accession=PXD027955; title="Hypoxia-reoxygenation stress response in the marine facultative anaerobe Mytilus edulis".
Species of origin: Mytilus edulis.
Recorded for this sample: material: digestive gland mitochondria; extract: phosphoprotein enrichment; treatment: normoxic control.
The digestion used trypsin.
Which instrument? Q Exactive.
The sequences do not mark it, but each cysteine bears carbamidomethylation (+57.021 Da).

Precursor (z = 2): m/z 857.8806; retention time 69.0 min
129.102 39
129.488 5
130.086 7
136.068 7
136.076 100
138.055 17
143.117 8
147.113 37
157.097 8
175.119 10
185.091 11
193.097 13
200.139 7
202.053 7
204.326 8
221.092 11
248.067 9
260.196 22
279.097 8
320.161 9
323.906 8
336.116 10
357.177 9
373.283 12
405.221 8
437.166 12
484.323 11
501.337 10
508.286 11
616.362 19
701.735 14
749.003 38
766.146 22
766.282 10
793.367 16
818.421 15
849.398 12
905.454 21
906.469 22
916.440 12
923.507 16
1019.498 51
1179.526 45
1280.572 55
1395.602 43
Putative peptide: VGYDTCNSSDDQILK
Match confidence: very high
Modified residues: only the fixed ones
Formula: C70H111N19O29S
Precursor error: -2.9 ppm
Bonds covered: 12 of 14
Protein match: Vinculin (MEDL_36978, A0A8S3SU55)
Location: 56-70
Protein's organism: Mytilus edulis
Measured neutral mass: 1713.747 Da
Assigned peaks: 129.102 -> a2, 130.086 -> y1-NH3, 136.076 -> imm. Y, 147.113 -> y1, 157.097 -> b2, 193.097 -> GY-CO internal, 221.092 -> GY internal, 260.196 -> y2, 279.097 -> YD internal, 320.161 -> b3, 336.116 -> GYD internal, 357.177 -> DQI internal, 373.283 -> y3, 437.166 -> GYDT internal, 501.337 -> y4, 616.362 -> y5, 818.421 -> y7, 905.454 -> y8, 1019.498 -> y9, 1179.526 -> y10, 1280.572 -> y11, 1395.602 -> y12